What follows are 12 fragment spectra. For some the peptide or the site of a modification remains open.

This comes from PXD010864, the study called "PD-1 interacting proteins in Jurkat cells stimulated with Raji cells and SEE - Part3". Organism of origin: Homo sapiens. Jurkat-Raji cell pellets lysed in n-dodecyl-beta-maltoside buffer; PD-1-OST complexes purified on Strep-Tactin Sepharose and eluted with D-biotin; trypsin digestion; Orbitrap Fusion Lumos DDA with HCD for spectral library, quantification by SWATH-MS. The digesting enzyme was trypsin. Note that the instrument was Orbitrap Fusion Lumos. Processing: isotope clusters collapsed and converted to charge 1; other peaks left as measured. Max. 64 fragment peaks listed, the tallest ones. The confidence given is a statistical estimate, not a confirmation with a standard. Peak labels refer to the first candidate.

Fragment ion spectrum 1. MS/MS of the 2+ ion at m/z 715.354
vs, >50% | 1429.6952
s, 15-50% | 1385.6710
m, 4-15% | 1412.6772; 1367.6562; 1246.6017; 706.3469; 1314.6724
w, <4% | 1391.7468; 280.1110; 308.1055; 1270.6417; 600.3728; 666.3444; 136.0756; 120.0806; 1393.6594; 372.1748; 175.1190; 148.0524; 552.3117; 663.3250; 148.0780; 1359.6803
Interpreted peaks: y1 +R 175.1190; y4 +ITY 552.3117; y11 1314.6724; parent-H2O++ 706.3469; parent 1429.6952; imm(Y) 136.0756
Best candidate: DIIVIGNDITYR plus a calcium ion in place of two protons (+37.947 Da), site not determined (40%); else anything else (60%)

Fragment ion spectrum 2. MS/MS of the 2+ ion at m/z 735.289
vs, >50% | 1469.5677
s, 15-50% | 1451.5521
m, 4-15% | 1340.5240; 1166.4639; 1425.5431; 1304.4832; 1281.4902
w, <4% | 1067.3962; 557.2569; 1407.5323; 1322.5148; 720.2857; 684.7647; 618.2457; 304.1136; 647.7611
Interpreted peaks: y5 557.2569; y9 1067.3962; y10 +V 1166.4639; y11 +D 1281.4902; b3 +TSD 304.1136; b12 1322.5148; parent 1469.5677
Best candidate: TSDVNETQPPQSE plus a calcium ion in place of two protons (+37.947 Da), site not determined (40%); else anything else (60%)

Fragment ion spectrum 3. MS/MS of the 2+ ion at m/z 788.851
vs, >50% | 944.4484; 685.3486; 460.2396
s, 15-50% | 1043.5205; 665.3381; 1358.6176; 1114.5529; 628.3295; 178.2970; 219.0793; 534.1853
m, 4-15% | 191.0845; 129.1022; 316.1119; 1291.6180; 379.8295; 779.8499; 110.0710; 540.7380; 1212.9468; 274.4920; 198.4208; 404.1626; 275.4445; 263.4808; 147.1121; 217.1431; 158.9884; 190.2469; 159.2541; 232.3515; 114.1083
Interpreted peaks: y1 +K 147.1121; y4 +PTS(fo) 460.2396; y6 +PA 628.3295; y7 +G 685.3486; y9 +C(cam)V 944.4484; y10 +V 1043.5205; y11 +A 1114.5529; y13 +DE 1358.6176; b2 +M(ox)A 219.0793; b5 +DEA 534.1853; y1-H2O 129.1022; a2 191.0845; parent-H2O++ 779.8499; internal-ADE 316.1119
Best candidate: M(ox)ADEAVC(cam)VGPAPTS(fo)K (45%); else M(ox)ADEAVC(cam)VGPAPT(fo)SK (40%)
The fragments leave the site open.

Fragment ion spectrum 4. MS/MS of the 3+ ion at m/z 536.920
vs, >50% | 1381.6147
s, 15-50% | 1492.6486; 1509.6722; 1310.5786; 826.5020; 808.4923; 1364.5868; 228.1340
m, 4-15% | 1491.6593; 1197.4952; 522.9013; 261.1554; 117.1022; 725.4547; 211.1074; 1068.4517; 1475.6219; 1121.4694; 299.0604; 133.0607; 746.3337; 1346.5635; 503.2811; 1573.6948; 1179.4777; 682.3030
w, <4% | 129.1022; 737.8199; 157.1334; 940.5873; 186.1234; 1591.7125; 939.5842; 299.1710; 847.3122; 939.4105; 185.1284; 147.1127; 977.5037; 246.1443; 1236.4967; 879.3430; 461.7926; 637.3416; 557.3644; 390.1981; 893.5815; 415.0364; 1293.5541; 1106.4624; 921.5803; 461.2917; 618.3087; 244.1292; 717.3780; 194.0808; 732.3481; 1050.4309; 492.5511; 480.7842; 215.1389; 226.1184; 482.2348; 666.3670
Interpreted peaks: no assignments
Best candidate: no confident match

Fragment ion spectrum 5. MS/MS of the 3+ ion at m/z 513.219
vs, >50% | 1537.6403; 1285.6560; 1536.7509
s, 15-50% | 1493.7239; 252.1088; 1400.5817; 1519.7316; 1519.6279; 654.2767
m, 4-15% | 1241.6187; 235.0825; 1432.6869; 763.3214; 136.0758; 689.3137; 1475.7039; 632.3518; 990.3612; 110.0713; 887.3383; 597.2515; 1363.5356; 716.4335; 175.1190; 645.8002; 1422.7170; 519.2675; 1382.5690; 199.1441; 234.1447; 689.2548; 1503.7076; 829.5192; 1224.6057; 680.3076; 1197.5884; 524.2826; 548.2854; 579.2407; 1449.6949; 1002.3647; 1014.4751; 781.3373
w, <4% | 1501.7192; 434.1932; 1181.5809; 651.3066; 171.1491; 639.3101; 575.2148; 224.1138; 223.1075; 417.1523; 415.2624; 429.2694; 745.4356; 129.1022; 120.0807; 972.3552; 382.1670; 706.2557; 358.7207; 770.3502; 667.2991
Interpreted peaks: y1 +R 175.1190; y4 +LME 548.2854; y6 +WD(ca) 887.3383; y7 +D 1002.3647; y11 1400.5817; b6 651.3066; b8 +WD(ca) 990.3612; b11 +LME 1363.5356; y11-H2O 1382.5690; b8-H2O 972.3552; parent 1537.6403; imm(H) 110.0713
Best candidate: HGIVEDWDLMER with a calcium ion in place of two protons (+37.947 Da); the site is not settled (40%); else anything else (60%)

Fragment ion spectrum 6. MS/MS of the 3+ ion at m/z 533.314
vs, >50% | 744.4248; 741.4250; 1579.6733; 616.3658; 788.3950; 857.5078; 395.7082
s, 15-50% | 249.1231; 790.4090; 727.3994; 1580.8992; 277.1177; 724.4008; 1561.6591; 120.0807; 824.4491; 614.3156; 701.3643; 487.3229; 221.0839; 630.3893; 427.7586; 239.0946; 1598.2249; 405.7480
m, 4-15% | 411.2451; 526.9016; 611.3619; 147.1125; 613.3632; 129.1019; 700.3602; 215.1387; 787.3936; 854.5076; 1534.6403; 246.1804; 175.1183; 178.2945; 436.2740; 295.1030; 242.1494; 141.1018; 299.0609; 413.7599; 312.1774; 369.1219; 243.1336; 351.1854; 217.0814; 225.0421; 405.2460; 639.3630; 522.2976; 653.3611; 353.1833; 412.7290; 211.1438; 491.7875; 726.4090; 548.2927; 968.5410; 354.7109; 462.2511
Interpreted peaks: y1 +K 147.1125; y2 +V 246.1804; y4 +LQ 487.3229; y5 +E 616.3658; y6 +Q 744.4248; y7 +L 857.5078; b5 613.3632; b6 +Q 741.4250; b7 +L 854.5076; b7++ 427.7586; b8++ +Q 491.7875; b12++ 726.4090; y1-H2O 129.1019; y6-NH3 727.3994; y8-NH3 968.5410; b6-NH3 724.4008
Best candidate: KK(cam)VEAQLQELQVK (30%); else KKVE(cam)AQLQELQVK (20%); else (cam)-KKVEAQLQELQVK (10%); else K(cam)KVEAQLQELQVK (10%); else anything else (30%)
The fragments leave the site open.

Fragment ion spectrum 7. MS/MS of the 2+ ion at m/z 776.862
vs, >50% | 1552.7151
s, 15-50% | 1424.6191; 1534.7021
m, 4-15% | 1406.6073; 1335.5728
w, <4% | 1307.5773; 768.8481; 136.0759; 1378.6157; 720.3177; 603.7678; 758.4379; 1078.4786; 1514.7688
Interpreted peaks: y12++ 720.3177; b9 1078.4786; b11 +QE 1335.5728; b12 +A 1406.6073; a11 1307.5773; a12 1378.6157; parent 1552.7151
Best candidate: IGQLEEQLEQEAK + a calcium ion in place of two protons (+37.947 Da) (site open) (40%); else anything else (60%)

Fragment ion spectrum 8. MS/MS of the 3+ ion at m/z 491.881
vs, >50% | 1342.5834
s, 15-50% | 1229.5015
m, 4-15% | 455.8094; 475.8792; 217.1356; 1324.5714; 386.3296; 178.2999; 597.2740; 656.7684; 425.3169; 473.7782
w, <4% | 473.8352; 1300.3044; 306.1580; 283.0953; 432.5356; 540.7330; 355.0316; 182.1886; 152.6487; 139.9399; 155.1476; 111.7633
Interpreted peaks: no assignments
Best candidate: no peptide assigned

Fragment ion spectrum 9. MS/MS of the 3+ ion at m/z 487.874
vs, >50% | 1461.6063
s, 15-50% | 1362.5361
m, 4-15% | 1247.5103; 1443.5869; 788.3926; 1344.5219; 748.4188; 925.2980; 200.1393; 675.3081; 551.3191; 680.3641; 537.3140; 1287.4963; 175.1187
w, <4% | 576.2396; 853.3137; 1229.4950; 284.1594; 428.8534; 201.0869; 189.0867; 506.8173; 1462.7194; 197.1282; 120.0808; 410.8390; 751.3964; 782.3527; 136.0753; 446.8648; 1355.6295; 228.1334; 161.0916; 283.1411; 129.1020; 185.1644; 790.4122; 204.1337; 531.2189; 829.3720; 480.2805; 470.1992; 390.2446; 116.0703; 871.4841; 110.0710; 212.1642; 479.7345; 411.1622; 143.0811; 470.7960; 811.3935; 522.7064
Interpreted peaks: y1 +R 175.1187; y3 +SK 390.2446; y4 +F 537.3140; y8++ 531.2189; y9 +W 1247.5103; y10 +D 1362.5361; b7 925.2980; b10 +FSK 1287.4963; y8-NH3++ 522.7064; y9-H2O 1229.4950; y10-H2O 1344.5219; parent 1461.6063; imm(F) 120.0808
Best candidate: VDWQENDFSKR plus a calcium ion in place of two protons (+37.947 Da), site not determined (90%)

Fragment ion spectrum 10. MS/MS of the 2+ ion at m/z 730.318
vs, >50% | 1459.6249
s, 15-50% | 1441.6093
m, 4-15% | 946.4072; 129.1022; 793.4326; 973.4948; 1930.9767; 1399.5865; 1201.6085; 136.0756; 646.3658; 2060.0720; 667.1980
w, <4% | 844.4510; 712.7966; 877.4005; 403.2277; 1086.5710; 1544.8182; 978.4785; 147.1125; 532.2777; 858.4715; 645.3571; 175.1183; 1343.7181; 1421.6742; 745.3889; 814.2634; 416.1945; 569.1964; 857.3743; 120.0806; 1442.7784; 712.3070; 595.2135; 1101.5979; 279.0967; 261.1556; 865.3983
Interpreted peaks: y1 +R 175.1183; y5 646.3658; y6 +F 793.4326; y7 +D(ca) 946.4072; b6 667.1980; b7 +F 814.2634; parent 1459.6249; imm(F) 120.0806
Best candidate: VNNADDFPNLFR plus a calcium ion in place of two protons (+37.947 Da), site not determined (40%); else anything else (60%)

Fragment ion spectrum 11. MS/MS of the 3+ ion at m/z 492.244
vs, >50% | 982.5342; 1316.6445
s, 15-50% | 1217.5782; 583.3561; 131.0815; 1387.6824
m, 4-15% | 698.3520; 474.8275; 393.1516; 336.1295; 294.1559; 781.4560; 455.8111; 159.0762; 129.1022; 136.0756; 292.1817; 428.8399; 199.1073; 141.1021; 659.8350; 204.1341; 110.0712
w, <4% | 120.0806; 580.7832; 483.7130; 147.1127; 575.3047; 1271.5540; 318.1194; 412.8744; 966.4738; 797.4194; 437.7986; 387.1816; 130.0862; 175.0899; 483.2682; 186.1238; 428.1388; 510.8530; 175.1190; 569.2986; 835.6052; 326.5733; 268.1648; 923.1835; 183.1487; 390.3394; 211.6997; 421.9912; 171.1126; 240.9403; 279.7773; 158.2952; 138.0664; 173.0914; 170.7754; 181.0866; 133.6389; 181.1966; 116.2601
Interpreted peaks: y1 +K 147.1127; y5 575.3047; y8 +EYV 966.4738; y9++ +H(cam) 580.7832; y10 +G 1217.5782; y11 +V 1316.6445; y12 +A 1387.6824; b2 +SA 159.0762; y1-H2O 129.1022; y1-NH3 130.0862; a2 131.0815; imm(H) 110.0712; imm(Y) 136.0756
Best candidate: SAVGH(cam)EYVAEVEK (70%); else anything else (30%)

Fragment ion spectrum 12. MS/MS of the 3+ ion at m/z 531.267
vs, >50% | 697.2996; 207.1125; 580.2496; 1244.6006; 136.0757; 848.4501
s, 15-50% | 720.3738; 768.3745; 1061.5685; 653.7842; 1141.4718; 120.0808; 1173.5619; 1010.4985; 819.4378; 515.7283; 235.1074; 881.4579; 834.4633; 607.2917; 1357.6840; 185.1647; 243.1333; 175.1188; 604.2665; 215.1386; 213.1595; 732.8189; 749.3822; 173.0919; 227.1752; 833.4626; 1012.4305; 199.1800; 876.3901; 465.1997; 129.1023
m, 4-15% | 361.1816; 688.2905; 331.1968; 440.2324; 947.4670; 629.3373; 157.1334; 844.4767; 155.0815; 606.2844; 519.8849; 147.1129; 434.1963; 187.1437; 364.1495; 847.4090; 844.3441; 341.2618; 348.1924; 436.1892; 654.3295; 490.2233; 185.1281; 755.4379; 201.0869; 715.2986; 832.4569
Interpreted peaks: y1 +R 175.1188; y3 +QH 440.2324; y5 +S(fo)V 654.3295; y6 +N 768.3745; y7 +L 881.4579; y8 +E 1010.4985; y9 +Y 1173.5619; y10 +A 1244.6006; y11 +I 1357.6840; b2 +AY 235.1074; b3 +I 348.1924; a2 207.1125; internal-AYE 364.1495; imm(Y) 136.0757
Best candidate: AYIAYELNS(fo)VQHR (85%); else anything else (15%)